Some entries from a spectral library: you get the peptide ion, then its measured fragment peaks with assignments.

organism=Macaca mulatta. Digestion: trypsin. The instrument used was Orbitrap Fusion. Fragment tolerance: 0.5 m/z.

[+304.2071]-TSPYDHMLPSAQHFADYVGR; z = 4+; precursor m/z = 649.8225
482.8	30	?
483.2	18	?
489.2	20	?
493.4	14	b2
494.3	40	y4
495.3	14	y4 13C
503.3	77	b6(2+)
503.8	39	?
568.8	64	b7(2+)
569.3	40	?
569.8	13	?
576.9	27	?
577.3	37	?
577.7	16	?
581.5	22	?
585.0	14	?
585.3	15	?
590.7	66	?
591.2	81	?
609.4	30	y5
615.7	12	?
616.3	18	?
616.9	12	?
624.8	11	?
625.4	78	?
625.8	49	y11(2+)
626.3	27	?
629.0	16	?
630.4	15	?
630.9	54	?
639.8	53	?
640.4	20	?
641.3	19	?
674.3	72	y12(2+)
674.9	65	?
675.5	36	?
680.4	100	y6
681.4	47	y6 13C
701.6	22	?
702.0	24	?
702.4	17	?
708.4	11	?
730.9	48	y13(2+)
731.4	47	?
732.0	30	?
743.9	12	?
752.9	13	b11(2+)
753.4	22	b4
796.4	28	y14(2+)
797.0	25	?
808.4	14	?
812.7	14	?
814.0	16	?
814.6	13	?
817.0	75	b12(2+)
817.5	69	?
818.0	35	?
827.5	76	y7
828.5	45	y7 13C
838.1	24	?
868.5	49	b5
869.5	22	b5 13C
964.6	18	y8
965.5	14	y8 13C
ID confidence: almost certain

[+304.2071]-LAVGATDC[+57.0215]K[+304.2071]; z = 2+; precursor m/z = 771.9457
418.4	49	b1
451.4	21	y1
489.3	56	b2
588.4	67	b3
589.3	15	b3 13C
600.5	13	?
608.9	72	?
609.4	62	?
609.9	30	?
611.4	99	y2
612.4	16	y2 13C
645.6	20	b4
648.7	14	?
710.0	15	?
716.5	22	b5
717.3	14	?
726.4	35	y3
726.9	11	?
727.3	14	?
739.4	12	?
740.0	97	?
740.5	29	?
741.6	12	?
749.0	18	?
760.4	11	?
763.0	31	precursor-H2O(2+)
763.5	25	?
804.2	17	?
817.5	21	b6
827.4	30	y4
829.9	15	?
839.1	17	?
839.7	51	?
850.1	14	?
852.7	11	?
856.2	11	?
878.6	11	?
888.4	23	?
891.7	13	?
895.2	20	?
898.5	11	y5
925.1	18	?
932.6	77	b7
933.5	16	b7 13C
955.6	100	y6
956.5	22	y6 13C
964.2	12	?
1054.6	45	y7
1055.7	13	y7 13C
1092.6	18	b8
1125.6	76	y8
1126.5	17	y8 13C
1238.7	11	?
1311.7	11	?
1313.8	12	?
1380.8	13	?
1381.9	47	?
1382.8	66	?
1383.8	29	?
1384.8	16	?
1385.8	42	?
1386.8	35	?
1387.9	60	?
1388.9	47	?
ID confidence: almost certain